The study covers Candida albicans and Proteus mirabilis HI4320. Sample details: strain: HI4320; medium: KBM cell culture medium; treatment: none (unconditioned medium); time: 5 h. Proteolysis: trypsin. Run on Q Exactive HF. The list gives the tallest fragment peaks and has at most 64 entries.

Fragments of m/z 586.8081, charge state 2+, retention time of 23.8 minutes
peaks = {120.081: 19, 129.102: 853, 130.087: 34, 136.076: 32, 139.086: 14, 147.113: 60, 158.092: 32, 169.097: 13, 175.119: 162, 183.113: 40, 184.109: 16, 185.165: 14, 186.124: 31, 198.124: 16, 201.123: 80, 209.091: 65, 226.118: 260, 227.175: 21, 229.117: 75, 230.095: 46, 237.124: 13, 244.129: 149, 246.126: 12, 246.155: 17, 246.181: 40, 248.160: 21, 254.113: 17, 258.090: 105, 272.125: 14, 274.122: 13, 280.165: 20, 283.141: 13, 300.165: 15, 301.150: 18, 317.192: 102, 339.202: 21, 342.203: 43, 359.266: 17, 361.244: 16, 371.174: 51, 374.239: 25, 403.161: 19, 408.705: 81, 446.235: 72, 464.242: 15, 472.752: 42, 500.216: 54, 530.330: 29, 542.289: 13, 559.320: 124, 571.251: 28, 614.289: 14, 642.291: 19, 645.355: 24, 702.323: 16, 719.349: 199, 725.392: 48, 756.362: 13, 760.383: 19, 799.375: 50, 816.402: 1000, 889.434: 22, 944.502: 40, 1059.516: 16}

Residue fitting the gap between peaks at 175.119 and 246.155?
The residue matching the gap of 71.036 is alanine (A), residue mass 71.037.

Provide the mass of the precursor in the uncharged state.
With 1.00728 as the proton mass, (m/z − 1.00728) × 2 = 1171.602 Da.

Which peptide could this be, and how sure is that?
1. LDKPC[Carbamidomethyl]LEAAR (99%)

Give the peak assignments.
y(1)-NH3+ (158.092); y(1)+ (175.119); a(2)+ (201.123); b(2)+ (229.117); int. PC[Carbamidomethyl]-CO (230.095); int. DK (244.129); int. C[Carbamidomethyl]L-CO (246.126); y(2)+ (246.155); int. EAA-H2O (254.113); int. PC[Carbamidomethyl] (258.090); int. EAA (272.125); int. C[Carbamidomethyl]L (274.122); y(5)++ (280.165); y(3)-NH3+ (300.165); y(3)+ (317.192); b(3)-H2O+ (339.202); int. PC[Carbamidomethyl]L (371.174); int. C[Carbamidomethyl]LE (403.161); y(7)++ (408.705); y(4)+ (446.235); y(8)++ (472.752); int. PC[Carbamidomethyl]LE (500.216); y(5)-NH3+ (542.289); y(5)+ (559.320); int. PC[Carbamidomethyl]LEA (571.251); b(5)+ (614.289); int. PC[Carbamidomethyl]LEAA (642.291); y(6)-NH3+ (702.323); y(6)+ (719.349); y(7)-NH3+ (799.375); y(7)+ (816.402); y(8)+ (944.502); y(9)+ (1059.516)